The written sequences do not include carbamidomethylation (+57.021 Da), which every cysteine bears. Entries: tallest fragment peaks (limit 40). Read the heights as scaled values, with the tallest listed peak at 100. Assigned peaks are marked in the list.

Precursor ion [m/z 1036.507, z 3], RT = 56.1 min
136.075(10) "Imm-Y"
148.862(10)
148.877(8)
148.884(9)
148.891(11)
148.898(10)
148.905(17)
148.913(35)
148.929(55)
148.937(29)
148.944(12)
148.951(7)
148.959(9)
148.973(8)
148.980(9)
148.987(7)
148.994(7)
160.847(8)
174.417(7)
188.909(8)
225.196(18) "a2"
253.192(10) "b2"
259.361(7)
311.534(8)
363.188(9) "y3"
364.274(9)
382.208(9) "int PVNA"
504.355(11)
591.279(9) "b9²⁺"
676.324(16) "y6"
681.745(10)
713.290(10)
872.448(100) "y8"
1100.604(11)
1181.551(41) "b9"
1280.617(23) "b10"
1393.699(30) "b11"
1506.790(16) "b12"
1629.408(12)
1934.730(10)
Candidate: [Delta:H(2)C(2)]-IITDYRDYDVLIEGNTDNVPVNAQSEK
Certainty: doubtful
Close rivals: -
Precursor neutral mass: 3106.499 Da

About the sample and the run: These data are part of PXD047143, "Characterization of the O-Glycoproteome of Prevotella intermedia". This one is from Prevotella intermedia ATCC 25611 = DSM 20706. The sample: strain: ATCC 25611. Protein cleavage by trypsin. The instrument was Orbitrap Fusion Lumos.